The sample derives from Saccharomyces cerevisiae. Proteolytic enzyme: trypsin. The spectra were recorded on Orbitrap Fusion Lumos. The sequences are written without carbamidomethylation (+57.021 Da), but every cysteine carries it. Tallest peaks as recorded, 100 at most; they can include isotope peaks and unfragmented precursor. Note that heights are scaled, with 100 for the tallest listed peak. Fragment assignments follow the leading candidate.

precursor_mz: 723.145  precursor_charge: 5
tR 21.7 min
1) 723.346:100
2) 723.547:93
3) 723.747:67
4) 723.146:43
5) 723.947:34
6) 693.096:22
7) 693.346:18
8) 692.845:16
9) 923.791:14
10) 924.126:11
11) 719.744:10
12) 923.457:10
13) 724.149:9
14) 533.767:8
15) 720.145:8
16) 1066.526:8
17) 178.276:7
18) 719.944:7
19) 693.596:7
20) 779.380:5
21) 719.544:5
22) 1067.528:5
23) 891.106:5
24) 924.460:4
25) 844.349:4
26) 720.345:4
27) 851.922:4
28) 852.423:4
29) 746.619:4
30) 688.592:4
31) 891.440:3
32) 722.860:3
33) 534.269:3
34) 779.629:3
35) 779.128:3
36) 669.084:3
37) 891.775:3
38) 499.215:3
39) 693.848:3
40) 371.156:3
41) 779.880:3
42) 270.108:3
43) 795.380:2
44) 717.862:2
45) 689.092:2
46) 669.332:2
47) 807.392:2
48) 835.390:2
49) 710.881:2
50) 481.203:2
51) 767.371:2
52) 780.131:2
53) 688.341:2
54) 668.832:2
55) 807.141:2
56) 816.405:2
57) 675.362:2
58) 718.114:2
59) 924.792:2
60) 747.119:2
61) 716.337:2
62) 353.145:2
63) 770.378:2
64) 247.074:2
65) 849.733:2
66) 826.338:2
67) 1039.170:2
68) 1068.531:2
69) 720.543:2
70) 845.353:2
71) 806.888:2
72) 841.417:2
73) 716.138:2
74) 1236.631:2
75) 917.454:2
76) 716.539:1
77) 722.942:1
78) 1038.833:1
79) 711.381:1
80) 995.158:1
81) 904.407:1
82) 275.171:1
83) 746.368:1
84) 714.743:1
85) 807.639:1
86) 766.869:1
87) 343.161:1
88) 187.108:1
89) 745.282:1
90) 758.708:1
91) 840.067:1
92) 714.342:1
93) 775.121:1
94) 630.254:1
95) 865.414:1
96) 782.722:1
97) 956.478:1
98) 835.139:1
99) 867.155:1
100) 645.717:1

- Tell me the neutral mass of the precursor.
  3610.689 Da, found by subtracting 1.00728 from the m/z and multiplying the difference by 5.

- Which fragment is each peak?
  275.17 y2, 669.33 y5, 770.38 y6, 841.42 y7, 1066.53 y9, 533.77 y9++, 1236.63 y11, 675.36 y12++, 710.88 y13++, 758.71 y20+++, 891.11 y24+++, 923.46 y25+++, 956.48 y26+++, 270.11 b3, 371.16 b4, 499.22 b5, 630.25 b6, 745.28 b7, 844.35 b8, 353.15 b4-H2O, 481.20 b5-H2O, 826.34 b8-H2O, 343.16 a4, 719.54 parent-H2O^5, 719.74 parent-NH3^5, 723.15 parent^5, 534.27 y9++ 13C, 711.38 y13++ 13C, 719.94 parent-NH3^5 13C, 720.15 parent-NH3^5 13C2, 720.35 parent-NH3^5 13C3, 723.35 parent^5 13C, 723.55 parent^5 13C2, 723.75 parent^5 13C3, 845.35 b8 13C, 891.44 y24+++ 13C, 891.78 y24+++ 13C2, 923.79 y25+++ 13C, 924.13 y25+++ 13C2, 924.46 y25+++ 13C3, 1067.53 y9 13C, 1068.53 y9 13C2

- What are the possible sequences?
  GPDTQMDVPPQTAHDEDKTQAIGIPQATHQEQK (0.99)

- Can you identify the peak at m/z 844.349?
  That peak, m/z 844.349, is b8: the first 8 residues (GPDTQMDV), charge 1+.

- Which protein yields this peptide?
  Mediator of replication checkpoint protein 1 (MRC1, P25588), residues 239 to 271.

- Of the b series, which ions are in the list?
  b3, b4, b5, b6, b7 and b8.

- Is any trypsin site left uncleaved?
  Missed cleavages: 1; C-terminal to K18.